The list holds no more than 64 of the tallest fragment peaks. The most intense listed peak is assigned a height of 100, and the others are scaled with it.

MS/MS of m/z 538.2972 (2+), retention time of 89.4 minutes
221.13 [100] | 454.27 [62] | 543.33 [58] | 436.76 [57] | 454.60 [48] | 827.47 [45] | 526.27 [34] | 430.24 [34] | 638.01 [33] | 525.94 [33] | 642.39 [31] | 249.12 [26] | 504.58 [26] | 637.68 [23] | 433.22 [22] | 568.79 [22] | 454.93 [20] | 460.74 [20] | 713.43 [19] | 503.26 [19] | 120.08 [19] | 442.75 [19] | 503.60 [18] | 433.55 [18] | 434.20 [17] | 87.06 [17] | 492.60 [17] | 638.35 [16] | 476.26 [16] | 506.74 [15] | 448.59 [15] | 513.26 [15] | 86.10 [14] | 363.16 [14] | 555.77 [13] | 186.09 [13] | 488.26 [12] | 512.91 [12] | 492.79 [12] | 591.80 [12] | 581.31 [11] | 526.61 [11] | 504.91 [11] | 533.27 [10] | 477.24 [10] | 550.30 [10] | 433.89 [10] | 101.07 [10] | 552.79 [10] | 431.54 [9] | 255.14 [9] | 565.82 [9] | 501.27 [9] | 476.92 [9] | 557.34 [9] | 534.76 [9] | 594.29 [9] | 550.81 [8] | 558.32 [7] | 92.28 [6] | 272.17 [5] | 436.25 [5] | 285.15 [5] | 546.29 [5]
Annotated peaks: 272.17 y2; 430.24 y4; 543.33 y5; 642.39 y6; 713.43 y7; 827.47 y8; 249.12 b2; 363.16 b3; 434.20 b4; 533.27 b5; 255.14 y2-NH3; 221.13 a2; 285.15 NAV internal; 86.10 imm L/I; 87.06 imm N; 120.08 imm F
First choice: TFNAVIGTPR
ID confidence: 0.99
Other contenders: nothing close
PTMs: none
Elemental formula: C48H78N14O14
Monoisotopic mass: 1074.5822 Da
Precursor mass error: -2.2 ppm
Share of listed intensity explained: 34%
Cleavages seen: 6 of 9
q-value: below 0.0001
Measured neutral mass: 1074.580 Da
Order not fixed by the main ion series: T1-F2, G7-T8, P9-R10

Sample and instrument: Digestion: trypsin. Spectrometer: Q Exactive.